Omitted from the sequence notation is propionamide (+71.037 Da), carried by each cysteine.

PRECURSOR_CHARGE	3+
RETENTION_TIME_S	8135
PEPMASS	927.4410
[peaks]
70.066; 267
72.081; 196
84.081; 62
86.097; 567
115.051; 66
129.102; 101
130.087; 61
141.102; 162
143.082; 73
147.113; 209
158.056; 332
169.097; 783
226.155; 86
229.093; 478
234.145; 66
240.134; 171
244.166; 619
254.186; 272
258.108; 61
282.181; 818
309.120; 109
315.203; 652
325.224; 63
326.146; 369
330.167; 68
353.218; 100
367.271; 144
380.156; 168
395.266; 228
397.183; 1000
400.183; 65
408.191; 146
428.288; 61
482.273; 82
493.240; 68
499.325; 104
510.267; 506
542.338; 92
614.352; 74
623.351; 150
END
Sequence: AAEQILEDMITIDVENVMEDICSK (0.30) or APSLPPRCPCGFWGSSKTMNLCSK (0.30)
Neutral mass: 2779.301 Da
Matched peaks (top candidate): L/I immonium = 86.097 | y1 = 147.113 | V immonium = 72.081 | y3 = 408.191 | y1-H2O = 129.102 | b2 = 143.082 | y2 = 234.145 | b4 = 400.183 | K-NH3 immonium = 84.081 | y1-NH3 = 130.087

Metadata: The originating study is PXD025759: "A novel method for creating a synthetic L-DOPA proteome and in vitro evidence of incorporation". Species: Homo sapiens. Sample details: strain: SH-SY5Y; material: cell lysate tryptic digest (pooled, untreated cells); treatment: none (unconverted control digest); dose: none. Proteins were subjected to digestion with trypsin. Spectra were acquired on Q Exactive.